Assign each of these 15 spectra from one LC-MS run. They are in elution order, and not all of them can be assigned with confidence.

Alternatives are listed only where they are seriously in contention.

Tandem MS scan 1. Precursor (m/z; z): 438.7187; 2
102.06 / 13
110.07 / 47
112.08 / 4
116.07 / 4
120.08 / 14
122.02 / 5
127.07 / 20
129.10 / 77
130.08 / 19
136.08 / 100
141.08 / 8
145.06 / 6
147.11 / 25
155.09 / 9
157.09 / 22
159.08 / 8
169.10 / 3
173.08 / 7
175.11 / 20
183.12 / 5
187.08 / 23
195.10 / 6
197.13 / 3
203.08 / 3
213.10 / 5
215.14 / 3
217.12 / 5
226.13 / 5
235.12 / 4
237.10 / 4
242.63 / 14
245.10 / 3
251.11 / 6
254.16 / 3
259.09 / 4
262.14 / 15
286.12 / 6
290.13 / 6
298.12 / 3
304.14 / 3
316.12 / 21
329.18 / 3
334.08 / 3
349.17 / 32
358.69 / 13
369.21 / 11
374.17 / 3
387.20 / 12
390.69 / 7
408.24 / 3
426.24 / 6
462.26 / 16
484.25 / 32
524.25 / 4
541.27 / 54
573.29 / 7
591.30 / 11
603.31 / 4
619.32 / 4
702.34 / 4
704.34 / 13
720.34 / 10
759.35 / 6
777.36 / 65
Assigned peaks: 262.14 y(2) +DK; 349.17 y(3) +S; 462.26 y(4) +L; 591.30 y(5) +E; 720.34 y(6) +E; 777.36 y(7) +G; 573.29 y(5)-H2O; 702.34 y(6)-H2O; 759.35 y(7)-H2O; 129.10 a(2); 316.12 GEE internal; 102.06 immonium E
Potential peptides:
1) VGEELSDK [99%]
Mods: none
Elemental formula: C36H61N9O16
Precursor mass error: -0.9 ppm
Explained intensity: 31%
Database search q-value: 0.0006
Residues whose order the peaks leave open: D7-K8

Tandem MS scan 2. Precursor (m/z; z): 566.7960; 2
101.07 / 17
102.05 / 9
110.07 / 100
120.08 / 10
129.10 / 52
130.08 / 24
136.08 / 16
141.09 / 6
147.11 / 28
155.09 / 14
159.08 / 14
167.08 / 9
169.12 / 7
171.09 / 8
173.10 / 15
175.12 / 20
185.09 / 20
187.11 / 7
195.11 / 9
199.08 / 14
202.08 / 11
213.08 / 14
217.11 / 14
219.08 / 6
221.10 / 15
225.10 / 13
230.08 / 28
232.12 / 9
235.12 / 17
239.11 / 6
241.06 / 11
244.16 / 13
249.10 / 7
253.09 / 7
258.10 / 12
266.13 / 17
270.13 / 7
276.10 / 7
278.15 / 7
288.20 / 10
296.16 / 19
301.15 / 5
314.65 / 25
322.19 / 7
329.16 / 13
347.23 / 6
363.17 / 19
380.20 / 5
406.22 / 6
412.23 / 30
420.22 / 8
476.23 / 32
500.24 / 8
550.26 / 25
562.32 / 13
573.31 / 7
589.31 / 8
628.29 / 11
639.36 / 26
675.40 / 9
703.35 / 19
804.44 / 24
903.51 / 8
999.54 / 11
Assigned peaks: 147.11 y(1) +K; 347.23 y(3) +TV; 562.32 y(5) +SQ; 675.40 y(6) +L; 804.44 y(7) +E; 903.51 y(8) +V; 230.08 b(2) +ND; 202.08 a(2); 301.15 a(3)
Potential peptides:
1) NDVELSQTVK [90%]
Mods: none
Elemental formula: C47H81N13O19
Precursor mass error: +0.2 ppm
Explained intensity: 14%
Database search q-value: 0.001
Residues whose order the peaks leave open: N1-D2, S6-Q7, T8-V9

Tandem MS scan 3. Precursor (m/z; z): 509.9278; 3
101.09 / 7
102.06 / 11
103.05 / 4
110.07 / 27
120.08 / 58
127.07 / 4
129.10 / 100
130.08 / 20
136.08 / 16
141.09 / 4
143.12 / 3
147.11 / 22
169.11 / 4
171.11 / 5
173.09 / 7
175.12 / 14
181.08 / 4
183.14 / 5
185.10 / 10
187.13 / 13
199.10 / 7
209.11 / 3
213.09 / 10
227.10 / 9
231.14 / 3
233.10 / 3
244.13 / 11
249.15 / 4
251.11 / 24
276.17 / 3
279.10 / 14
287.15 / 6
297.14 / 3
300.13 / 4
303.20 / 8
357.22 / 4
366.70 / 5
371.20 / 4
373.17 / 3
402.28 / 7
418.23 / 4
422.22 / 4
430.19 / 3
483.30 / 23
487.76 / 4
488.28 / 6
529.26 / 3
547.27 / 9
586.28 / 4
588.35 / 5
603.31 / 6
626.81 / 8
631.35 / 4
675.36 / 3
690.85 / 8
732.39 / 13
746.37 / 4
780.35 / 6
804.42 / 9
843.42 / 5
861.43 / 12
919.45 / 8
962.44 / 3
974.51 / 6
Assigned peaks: 147.11 y(1) +K; 303.20 y(3) +GV; 418.23 y(4) +D; 547.27 y(5) +E; 732.39 y(7) +GK; 366.70 y(7)^2; 861.43 y(8) +E; 974.51 y(9) +L; 487.76 y(9)^2; 626.81 y(11)^2 +DY; 690.85 y(12)^2 +K; 276.17 b(2) +FK; 129.10 y(1)-H2O; 529.26 y(5)-H2O; 843.42 y(8)-H2O; 422.22 y(8)-H2O^2; 373.17 KED internal; 430.19 GKED internal; 120.08 immonium F; 136.08 immonium Y
Potential peptides:
1) FKDYLEGKEDGVK [99%]
Mods: none
Elemental formula: C69H106N16O23
Precursor mass error: -0.1 ppm
Explained intensity: 47%
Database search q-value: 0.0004
Residues whose order the peaks leave open: D3-Y4, G7-K8, G11-V12

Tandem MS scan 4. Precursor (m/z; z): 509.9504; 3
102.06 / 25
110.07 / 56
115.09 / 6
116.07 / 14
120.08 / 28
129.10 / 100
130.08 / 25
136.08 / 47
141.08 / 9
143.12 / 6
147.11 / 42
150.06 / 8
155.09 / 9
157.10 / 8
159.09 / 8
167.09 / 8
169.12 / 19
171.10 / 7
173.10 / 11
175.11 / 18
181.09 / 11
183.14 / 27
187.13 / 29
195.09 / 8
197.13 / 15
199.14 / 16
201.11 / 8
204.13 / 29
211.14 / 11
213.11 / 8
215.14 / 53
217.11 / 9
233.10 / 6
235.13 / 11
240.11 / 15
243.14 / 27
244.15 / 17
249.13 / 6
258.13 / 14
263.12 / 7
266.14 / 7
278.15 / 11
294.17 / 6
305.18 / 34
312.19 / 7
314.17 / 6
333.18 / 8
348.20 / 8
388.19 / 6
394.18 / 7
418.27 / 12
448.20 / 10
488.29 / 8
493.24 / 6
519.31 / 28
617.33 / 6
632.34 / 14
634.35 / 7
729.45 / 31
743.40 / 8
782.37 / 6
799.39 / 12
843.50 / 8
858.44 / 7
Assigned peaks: 204.13 y(2) +GK; 305.18 y(3) +T; 418.27 y(4) +L; 519.31 y(5) +T; 729.45 y(7) +PL; 843.50 y(8) +N; 243.14 b(2) +LE; 799.39 b(7); 634.35 y(12)-H2O^2; 782.37 b(7)-NH3; 215.14 a(2); 102.06 immonium E
Potential peptides:
1) LEEQGKNPLTLTGK [99%]
Mods: none
Elemental formula: C66H114N18O23
Precursor mass error: -0.7 ppm
Explained intensity: 26%
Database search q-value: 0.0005
Residues whose order the peaks leave open: L1-E2, E3-K6, P8-L9, G13-K14

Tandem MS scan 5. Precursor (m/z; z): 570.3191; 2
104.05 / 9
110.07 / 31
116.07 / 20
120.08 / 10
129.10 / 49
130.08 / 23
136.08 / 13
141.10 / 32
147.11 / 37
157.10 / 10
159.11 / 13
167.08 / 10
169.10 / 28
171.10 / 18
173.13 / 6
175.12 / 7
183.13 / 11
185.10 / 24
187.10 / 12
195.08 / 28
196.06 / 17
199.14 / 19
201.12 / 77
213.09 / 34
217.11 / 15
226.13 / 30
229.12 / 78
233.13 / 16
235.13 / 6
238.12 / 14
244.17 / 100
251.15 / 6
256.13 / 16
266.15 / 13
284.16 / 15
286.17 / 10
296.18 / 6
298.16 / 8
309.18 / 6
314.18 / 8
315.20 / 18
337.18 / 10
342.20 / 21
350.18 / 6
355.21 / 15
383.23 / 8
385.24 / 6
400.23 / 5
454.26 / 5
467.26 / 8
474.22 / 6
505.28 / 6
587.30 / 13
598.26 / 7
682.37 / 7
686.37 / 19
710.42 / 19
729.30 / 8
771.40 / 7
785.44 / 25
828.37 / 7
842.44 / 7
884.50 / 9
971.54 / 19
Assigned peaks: 147.11 y(1) +K; 244.17 y(2) +P; 474.22 y(4) +DD; 587.30 y(5) +I; 686.37 y(6) +V; 785.44 y(7) +V; 884.50 y(8) +V; 971.54 y(9) +S; 169.10 b(2) +AP; 256.13 b(3) +S; 454.26 b(5) +VV; 238.12 b(3)-H2O; 337.18 b(4)-H2O; 141.10 a(2); 284.16 PSV internal; 385.24 SVVV internal
Potential peptides:
1) APSVVVIDDPK [99%]
Mods: none
Elemental formula: C51H86N12O17
Precursor mass error: +0.2 ppm
Explained intensity: 31%
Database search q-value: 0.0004
From protein: Aspartate-semialdehyde dehydrogenase (asd, A0A5Y8Y6F4)
Residues whose order the peaks leave open: A1-P2

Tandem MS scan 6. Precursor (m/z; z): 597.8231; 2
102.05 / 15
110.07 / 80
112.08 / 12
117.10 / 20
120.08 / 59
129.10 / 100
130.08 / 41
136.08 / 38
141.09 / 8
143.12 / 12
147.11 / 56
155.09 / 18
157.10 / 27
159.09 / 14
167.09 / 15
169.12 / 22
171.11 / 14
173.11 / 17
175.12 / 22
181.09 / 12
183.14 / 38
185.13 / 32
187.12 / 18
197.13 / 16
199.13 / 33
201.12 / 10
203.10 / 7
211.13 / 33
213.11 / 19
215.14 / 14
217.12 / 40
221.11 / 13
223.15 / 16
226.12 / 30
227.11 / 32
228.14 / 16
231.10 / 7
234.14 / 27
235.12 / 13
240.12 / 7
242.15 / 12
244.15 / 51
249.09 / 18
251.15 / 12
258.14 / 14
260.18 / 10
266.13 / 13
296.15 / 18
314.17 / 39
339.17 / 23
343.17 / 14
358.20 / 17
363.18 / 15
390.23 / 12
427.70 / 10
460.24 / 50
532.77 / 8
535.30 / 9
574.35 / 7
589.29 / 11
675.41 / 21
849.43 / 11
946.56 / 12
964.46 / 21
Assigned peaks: 147.11 y(1) +K; 234.14 y(2) +S; 390.23 y(4) +GV; 574.35 y(6) +IA; 675.41 y(7) +T; 946.56 y(10) +GTL; 249.09 b(2) +M(+15.99)T; 217.12 y(2)-NH3
Potential peptides:
1) M(+15.99)TGTLTIAGVSK [90%]
Mods: oxidation on M1
Elemental formula: C50H91N13O18S
Precursor mass error: -0.8 ppm
Explained intensity: 13%
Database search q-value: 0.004
Residues whose order the peaks leave open: M1-T2, G3-L5, I7-A8, G9-V10

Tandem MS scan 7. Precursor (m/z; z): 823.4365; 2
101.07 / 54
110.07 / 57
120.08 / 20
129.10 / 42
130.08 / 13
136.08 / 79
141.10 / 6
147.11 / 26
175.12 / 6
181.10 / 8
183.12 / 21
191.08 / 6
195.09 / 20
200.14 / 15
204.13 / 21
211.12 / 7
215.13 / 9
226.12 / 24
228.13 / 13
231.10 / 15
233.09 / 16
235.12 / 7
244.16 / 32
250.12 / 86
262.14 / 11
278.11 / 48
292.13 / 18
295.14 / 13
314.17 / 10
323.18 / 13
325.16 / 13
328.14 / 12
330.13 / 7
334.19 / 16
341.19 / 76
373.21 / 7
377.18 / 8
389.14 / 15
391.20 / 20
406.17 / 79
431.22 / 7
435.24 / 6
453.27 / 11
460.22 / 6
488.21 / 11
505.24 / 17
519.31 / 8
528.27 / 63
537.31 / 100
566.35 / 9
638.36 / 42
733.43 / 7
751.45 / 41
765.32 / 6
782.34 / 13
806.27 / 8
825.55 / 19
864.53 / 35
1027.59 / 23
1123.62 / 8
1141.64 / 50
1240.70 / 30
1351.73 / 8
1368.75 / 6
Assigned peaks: 204.13 y(2) +GK; 341.19 y(3) +H; 537.31 y(5) +PV; 638.36 y(6) +T; 751.45 y(7) +L; 864.53 y(8) +I; 1027.59 y(9) +Y; 1141.64 y(10) +N; 1240.70 y(11) +V; 1368.75 y(12) +Q; 278.11 b(2) +NY; 406.17 b(3) +Q; 505.24 b(4) +V; 782.34 b(6) +NY; 733.43 y(7)-H2O; 1123.62 y(10)-H2O; 1351.73 y(12)-NH3; 389.14 b(3)-NH3; 488.21 b(4)-NH3; 765.32 b(6)-NH3; 250.12 a(2); 200.14 QV-CO internal; 228.13 QV internal; 292.13 YQ internal; 334.19 PVH internal; 377.18 VNY internal; 391.20 YQV internal; 435.24 TPVH internal; 110.07 immonium H; 136.08 immonium Y
Potential peptides:
1) NYQVNYILTPVHGK [99%]
Mods: none
Elemental formula: C76H116N20O21
Precursor mass error: -2.4 ppm
Explained intensity: 63%
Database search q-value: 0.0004
Residues whose order the peaks leave open: N1-Y2, P10-V11, G13-K14

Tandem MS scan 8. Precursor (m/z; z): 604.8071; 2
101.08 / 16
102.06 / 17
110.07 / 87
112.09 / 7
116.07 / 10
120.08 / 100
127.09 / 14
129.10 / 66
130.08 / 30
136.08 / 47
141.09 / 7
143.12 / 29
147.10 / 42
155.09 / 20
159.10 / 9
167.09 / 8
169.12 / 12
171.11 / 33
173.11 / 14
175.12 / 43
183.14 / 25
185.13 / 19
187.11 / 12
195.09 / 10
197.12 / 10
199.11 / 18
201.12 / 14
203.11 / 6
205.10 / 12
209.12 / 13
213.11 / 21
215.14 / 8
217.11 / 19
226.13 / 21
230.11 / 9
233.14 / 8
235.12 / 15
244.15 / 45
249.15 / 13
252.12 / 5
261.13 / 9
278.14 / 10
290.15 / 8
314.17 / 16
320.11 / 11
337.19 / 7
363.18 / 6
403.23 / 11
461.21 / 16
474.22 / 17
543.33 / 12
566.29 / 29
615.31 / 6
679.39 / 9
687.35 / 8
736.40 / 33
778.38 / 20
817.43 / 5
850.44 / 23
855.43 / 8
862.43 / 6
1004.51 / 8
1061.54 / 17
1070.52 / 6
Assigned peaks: 175.12 y(1) +R; 290.15 y(2) +D; 403.23 y(3) +L; 566.29 y(4) +Y; 679.39 y(5) +L; 736.40 y(6) +G; 850.44 y(7) +N; 1004.51 y(9) +GP; 1061.54 y(10) +G; 205.10 b(2) +FG; 112.09 immonium R-NH3; 120.08 immonium F; 136.08 immonium Y
Potential peptides:
1) FGGPNGLYLDR [99%]
Mods: none
Elemental formula: C55H81N15O16
Precursor mass error: +0.9 ppm
Explained intensity: 28%
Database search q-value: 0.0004
Residues whose order the peaks leave open: G3-P4

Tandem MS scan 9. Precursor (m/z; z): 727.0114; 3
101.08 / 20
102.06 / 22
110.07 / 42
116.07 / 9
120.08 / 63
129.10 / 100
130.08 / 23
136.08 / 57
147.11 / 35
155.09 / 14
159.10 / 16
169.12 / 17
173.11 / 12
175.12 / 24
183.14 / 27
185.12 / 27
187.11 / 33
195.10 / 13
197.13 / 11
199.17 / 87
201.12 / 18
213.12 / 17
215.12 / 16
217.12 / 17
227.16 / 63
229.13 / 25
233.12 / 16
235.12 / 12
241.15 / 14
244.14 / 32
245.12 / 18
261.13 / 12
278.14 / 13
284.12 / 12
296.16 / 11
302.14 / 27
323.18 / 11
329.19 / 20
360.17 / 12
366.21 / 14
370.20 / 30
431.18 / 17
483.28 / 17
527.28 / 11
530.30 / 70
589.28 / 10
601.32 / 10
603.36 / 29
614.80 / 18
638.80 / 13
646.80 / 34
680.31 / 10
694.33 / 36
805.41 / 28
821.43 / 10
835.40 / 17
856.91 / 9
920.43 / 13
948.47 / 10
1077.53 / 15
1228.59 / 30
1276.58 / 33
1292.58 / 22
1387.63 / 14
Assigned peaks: 175.12 y(1) +R; 159.10 y(3)^2 +AA; 601.32 y(5) +HF; 805.41 y(7) +GF; 920.43 y(8) +D; 1292.58 y(11) +PQM(+15.99); 646.80 y(11)^2; 229.13 y(2)-NH3; 1228.59 y(11)-CH4SO; 614.80 y(11)-CH4SO^2; 102.06 immonium E; 110.07 immonium H; 120.08 immonium F
Potential peptides:
1) IIVSDVEMPQM(+15.99)DGFHFAAR [55%]
2) IIVSDVEM(+15.99)PQMDGFHFAAR [30%]
Localization is not certain.

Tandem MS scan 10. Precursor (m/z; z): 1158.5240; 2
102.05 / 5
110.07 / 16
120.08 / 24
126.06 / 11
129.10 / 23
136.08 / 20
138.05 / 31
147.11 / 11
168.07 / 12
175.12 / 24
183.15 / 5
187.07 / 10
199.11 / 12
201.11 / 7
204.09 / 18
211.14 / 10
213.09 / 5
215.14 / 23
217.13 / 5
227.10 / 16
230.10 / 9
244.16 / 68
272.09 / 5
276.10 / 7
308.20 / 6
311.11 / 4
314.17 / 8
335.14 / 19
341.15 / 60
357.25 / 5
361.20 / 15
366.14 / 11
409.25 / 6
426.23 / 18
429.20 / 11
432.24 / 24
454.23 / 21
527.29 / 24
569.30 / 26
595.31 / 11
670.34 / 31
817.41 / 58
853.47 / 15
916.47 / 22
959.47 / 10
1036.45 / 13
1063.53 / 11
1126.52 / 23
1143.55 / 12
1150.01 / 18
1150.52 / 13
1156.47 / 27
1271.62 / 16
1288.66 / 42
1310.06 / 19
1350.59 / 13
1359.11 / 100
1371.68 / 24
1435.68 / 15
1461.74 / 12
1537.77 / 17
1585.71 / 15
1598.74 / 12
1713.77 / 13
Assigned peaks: 175.12 y(1) +R; 361.20 y(2) +W; 432.24 y(3) +A; 569.30 y(4) +H; 670.34 y(5) +T; 817.41 y(6) +F; 916.47 y(7) +V; 1063.53 y(8) +F; 1288.66 y(10) +QP; 1435.68 y(11) +M(+15.99); 1598.74 y(12) +Y; 1713.77 y(13) +D; 314.17 b(3) +LEA; 429.20 b(4) +D; 1143.55 y(9)-NH3; 1271.62 y(10)-NH3; 215.14 a(2); 1126.52 p-CH4SO^2; 1150.01 p-NH3^2; 102.05 immonium E; 110.07 immonium H; 120.08 immonium F; 136.08 immonium Y
Potential peptides:
1) LEADSSDYM(+15.99)QPFVFTHAWR [99%]
Mods: oxidation on M9
Elemental formula: C105H146N26O32S
Precursor mass error: +0.7 ppm
Explained intensity: 39%
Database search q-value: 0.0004
Residues whose order the peaks leave open: L1-A3, Q10-P11

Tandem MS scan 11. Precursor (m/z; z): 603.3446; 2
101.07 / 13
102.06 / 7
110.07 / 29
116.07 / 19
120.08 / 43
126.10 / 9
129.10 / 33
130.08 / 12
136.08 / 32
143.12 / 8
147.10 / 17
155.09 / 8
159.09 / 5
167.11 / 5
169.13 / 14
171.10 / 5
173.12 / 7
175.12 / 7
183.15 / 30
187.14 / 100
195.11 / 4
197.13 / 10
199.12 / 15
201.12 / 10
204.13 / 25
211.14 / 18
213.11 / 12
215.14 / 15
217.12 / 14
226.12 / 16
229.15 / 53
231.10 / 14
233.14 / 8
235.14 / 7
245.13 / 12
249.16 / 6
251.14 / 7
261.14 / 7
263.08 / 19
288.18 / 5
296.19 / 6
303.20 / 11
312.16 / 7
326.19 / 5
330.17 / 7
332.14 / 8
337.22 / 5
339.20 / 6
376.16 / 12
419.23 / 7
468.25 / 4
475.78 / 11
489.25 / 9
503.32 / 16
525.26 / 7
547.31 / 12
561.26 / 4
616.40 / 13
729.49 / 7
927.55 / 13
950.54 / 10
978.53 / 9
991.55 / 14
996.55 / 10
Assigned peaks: 204.13 y(2) +GK; 303.20 y(3) +V; 503.32 y(5) +SL; 616.40 y(6) +I; 729.49 y(7) +L; 991.55 y(9) +DM(+15.99); 215.14 b(2) +TI; 330.17 b(3) +D; 927.55 y(9)-CH4SO; 197.13 b(2)-H2O; 187.14 a(2)
Potential peptides:
1) TIDM(+15.99)LISLVGK [99%]
Mods: oxidation on M4
Elemental formula: C53H96N12O17S
Precursor mass error: +0.8 ppm
Explained intensity: 26%
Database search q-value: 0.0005
Residues whose order the peaks leave open: T1-I2, S7-L8, G10-K11

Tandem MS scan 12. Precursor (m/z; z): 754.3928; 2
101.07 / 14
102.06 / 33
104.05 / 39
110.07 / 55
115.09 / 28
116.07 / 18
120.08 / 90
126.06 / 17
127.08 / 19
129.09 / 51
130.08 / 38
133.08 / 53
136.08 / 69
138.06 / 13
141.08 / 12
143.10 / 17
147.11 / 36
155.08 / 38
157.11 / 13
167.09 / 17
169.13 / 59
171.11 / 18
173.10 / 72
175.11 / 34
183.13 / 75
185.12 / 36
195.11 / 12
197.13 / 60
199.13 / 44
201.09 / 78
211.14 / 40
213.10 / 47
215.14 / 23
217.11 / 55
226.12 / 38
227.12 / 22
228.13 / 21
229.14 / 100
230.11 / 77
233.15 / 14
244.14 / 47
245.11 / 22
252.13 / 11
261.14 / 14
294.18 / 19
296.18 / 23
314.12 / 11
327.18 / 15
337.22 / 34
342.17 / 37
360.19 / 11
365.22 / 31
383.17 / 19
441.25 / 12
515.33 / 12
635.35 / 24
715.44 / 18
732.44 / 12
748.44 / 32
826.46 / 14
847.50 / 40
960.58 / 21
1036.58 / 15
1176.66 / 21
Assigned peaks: 294.18 y(2) +FK; 635.35 y(5) +NNL; 748.44 y(6) +L; 847.50 y(7) +V; 960.58 y(8) +I; 1176.66 y(10) +SE; 314.12 b(3)-H2O; 104.05 immonium M; 120.08 immonium F
Potential peptides:
1) EAMSEIVLNNLFK [90%]
Mods: none
Elemental formula: C67H110N16O21S
Precursor mass error: -2.8 ppm
Explained intensity: 14%
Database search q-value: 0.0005
From protein: DNA gyrase subunit A (gyrA, Q03470)
Residues whose order the peaks leave open: E1-M3, S4-E5, N9-L11, F12-K13

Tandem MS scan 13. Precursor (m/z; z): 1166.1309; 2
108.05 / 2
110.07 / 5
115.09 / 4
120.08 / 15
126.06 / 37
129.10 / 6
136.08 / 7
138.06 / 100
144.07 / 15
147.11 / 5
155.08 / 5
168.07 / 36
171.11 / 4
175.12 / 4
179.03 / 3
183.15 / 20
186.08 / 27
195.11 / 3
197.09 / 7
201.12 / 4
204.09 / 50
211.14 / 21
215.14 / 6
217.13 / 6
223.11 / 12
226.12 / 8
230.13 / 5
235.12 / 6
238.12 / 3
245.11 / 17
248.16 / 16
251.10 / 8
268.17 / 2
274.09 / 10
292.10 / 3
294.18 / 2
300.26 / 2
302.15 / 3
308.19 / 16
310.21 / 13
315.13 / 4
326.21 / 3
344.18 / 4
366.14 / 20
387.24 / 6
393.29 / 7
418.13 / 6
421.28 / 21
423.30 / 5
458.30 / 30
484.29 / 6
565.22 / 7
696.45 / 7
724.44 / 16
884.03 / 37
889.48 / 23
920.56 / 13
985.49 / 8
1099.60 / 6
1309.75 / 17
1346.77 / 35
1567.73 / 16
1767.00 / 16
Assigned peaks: 147.11 y(1) +K; 248.16 y(2) +T; 458.30 y(4) +PI; 1346.77 y(12); 884.03 y(16)^2; 251.10 b(2) +SY; 565.22 b(5) +ENA; 985.49 b(9); 129.10 y(1)-H2O; 223.11 a(2); 315.13 ENA internal; 421.28 PPLI internal; 110.07 immonium H; 136.08 immonium Y
Potential peptides:
1) SYENAPPLIPHAIEDLLPITK [90%]
Mods: none
Elemental formula: C108H171N25O32
Precursor mass error: -2.1 ppm
Explained intensity: 24%
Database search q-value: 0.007
Residues whose order the peaks leave open: S1-Y2, E3-A5, P6-I9, P10-L17, P18-I19

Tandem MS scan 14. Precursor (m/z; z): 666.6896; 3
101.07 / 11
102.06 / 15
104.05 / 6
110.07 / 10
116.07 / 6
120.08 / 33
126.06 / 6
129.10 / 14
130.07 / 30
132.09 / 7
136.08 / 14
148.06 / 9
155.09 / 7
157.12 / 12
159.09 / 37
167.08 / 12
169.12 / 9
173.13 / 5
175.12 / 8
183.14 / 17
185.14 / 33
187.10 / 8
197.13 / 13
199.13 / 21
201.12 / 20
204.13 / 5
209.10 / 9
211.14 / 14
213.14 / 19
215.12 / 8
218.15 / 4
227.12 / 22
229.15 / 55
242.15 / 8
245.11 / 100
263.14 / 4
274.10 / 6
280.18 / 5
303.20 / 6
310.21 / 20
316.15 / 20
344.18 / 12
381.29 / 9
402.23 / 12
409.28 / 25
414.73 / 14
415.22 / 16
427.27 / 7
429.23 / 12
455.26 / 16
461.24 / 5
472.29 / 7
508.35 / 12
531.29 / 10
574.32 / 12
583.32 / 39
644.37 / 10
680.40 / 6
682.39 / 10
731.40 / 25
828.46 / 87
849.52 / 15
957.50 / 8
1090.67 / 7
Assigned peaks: 175.12 y(1) +R; 531.29 y(4) +ENL; 644.37 y(5) +I; 731.40 y(6) +S; 828.46 y(7) +P; 414.73 y(7)^2; 957.50 y(8) +E; 415.22 b(4); 316.15 ISD internal; 429.23 ISDL internal; 102.06 immonium E; 159.09 immonium W
Potential peptides:
1) VISDLIVDWEPSIENLR [90%]
Mods: none
Elemental formula: C90H144N22O29
Precursor mass error: +0.0 ppm
Explained intensity: 25%
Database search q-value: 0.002
Residues whose order the peaks leave open: V1-D4, L5-W9, E14-L16

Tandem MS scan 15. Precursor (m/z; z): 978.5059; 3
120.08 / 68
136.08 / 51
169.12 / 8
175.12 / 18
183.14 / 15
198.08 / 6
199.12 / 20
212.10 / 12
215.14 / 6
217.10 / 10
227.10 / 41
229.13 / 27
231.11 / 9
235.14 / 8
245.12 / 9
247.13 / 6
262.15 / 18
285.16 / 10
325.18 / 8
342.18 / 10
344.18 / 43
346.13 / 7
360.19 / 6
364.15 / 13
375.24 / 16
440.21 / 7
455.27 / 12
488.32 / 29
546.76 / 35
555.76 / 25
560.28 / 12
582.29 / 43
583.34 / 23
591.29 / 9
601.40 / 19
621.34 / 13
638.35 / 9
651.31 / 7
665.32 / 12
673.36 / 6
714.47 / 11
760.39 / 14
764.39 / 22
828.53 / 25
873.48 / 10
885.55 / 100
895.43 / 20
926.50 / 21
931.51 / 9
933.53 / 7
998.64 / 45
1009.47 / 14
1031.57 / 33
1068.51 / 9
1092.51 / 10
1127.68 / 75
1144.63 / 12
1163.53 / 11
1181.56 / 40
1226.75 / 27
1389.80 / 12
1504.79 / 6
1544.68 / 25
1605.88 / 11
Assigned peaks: 175.12 y(1) +R; 262.15 y(2) +S; 375.24 y(3) +L; 488.32 y(4) +L; 601.40 y(5) +I; 828.53 y(7) +NL; 885.55 y(8) +G; 998.64 y(9) +L; 1127.68 y(10) +E; 1226.75 y(11) +V; 1389.80 y(12) +Y; 1605.88 y(14) +TD; 325.18 b(3) +IPN; 665.32 b(6) +PNE; 764.39 b(7) +V; 895.43 b(8) +M; 1009.47 b(9) +N; 1181.56 b(11) +TA; 1544.68 b(14) +FTD; 245.12 y(2)-NH3; 1092.51 b(10)-H2O; 212.10 PN internal; 285.16 LGN internal; 440.21 PNEV internal; 651.31 PNPNEV internal; 120.08 immonium F; 136.08 immonium Y
Potential peptides:
1) IPNPNEVMNTAFTDYVELGNLILLSR [99%]
Mods: none
Elemental formula: C131H209N33O41S
Precursor mass error: -1.6 ppm
Explained intensity: 56%
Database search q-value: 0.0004
Residues whose order the peaks leave open: I1-N3, P4-E6, T10-A11, T13-D14, N20-L21

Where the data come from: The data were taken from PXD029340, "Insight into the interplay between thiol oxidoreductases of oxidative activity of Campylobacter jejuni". The specimen is from Campylobacter jejuni subsp. jejuni 81116. Experimental condition: strain: 81116; genome: CP000814; material: cells; extract: periplasmic proteins (osmotic shock, TCA precipitation); medium: BHI with 5% fetal bovine serum; time: 16-18 h; setting: microaerobic, 37 °C. Protease: trypsin. For these measurements the instrument was Q Exactive.